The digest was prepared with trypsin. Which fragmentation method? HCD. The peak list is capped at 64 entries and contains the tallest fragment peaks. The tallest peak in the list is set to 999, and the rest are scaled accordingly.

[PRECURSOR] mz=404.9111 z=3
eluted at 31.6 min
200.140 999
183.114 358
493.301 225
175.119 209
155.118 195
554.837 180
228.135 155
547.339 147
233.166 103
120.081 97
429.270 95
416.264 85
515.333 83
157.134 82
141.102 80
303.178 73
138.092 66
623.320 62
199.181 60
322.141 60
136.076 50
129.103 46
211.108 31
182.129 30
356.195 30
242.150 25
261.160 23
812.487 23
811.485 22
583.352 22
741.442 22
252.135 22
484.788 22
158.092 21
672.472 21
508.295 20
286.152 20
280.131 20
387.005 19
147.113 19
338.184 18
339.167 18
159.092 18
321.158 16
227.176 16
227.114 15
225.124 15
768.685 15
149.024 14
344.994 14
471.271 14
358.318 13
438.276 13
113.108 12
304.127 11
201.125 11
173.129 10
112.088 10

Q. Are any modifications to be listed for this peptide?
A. No, none.

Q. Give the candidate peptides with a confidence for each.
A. NLQVSRVLQR (prob. 0.99)

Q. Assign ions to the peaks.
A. 112.088 Imm-R-NH3, 158.092 y1-NH3, 175.119 y1, 200.140 a2, 211.108 b2-NH3, 228.135 b2, 242.150 internal-LQ, 286.152 y2-NH3, 303.178 y2, 338.184 b3-H2O, 339.167 b3-NH3, 356.195 b3, 416.264 y3, 429.270 y7²⁺, 471.271 internal-QVSR, 484.788 y8-NH3²⁺, 493.301 y8²⁺, 515.333 y4, 741.442 y6-NH3

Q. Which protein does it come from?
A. Protein Z-dependent protease inhibitor (SERPINA10, Q9UK55), residues 376 to 385.

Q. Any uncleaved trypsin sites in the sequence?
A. No cut occurred after R6, so the count is 1.

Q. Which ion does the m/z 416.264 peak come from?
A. Ion y3 is the peak at m/z 416.264: the last 3 residues (LQR), charge 1+.